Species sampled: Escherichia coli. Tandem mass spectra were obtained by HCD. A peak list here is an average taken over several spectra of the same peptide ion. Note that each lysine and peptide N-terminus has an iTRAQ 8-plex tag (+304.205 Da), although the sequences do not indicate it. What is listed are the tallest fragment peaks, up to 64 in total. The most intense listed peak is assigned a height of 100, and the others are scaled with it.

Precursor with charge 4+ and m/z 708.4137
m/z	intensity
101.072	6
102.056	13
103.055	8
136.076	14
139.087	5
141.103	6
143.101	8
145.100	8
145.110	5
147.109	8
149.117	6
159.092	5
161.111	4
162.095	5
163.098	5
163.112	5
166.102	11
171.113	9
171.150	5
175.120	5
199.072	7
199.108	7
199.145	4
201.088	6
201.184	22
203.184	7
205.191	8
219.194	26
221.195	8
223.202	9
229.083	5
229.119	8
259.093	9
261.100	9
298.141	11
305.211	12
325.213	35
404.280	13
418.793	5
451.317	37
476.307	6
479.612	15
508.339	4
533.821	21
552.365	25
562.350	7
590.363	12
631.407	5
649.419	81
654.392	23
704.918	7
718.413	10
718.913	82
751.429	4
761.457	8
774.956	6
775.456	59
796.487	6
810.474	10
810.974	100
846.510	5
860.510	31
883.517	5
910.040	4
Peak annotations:
y1+: 451.317
y2+: 552.365
y3+: 649.419
y3++: 325.213
y4+: 796.487
y5+: 883.517
b1+: 404.280
b2++: 418.793
b3++: 476.307
b4++: 533.821
b5++: 590.363
b6++: 654.392
b7++: 718.913
b8++: 775.456
b9++: 810.974
b10++: 860.510
b11++: 910.040
y3-H2O+: 631.407
internal-AV: 171.113
internal-VV-CO: 171.150
internal-PT: 199.108
internal-VV: 199.145
internal-DL: 229.119
Imm-Q: 101.072
Imm-E: 102.056
whole tag: 305.211
Hits:
- VKDDLQELAVVESFPTK (99%)
Molecular formula: C107[13C]21H212N29[15N]3O38
Calculated monoisotopic mass: 2829.6256 Da
Matched intensity: 67%
Bond coverage: 16 of 16
Source protein: Translation initiation factor IF-3 (infC, P0A707)
Position in protein: 148-164
Protein's organism: Escherichia coli
Residues whose order the peaks leave open: none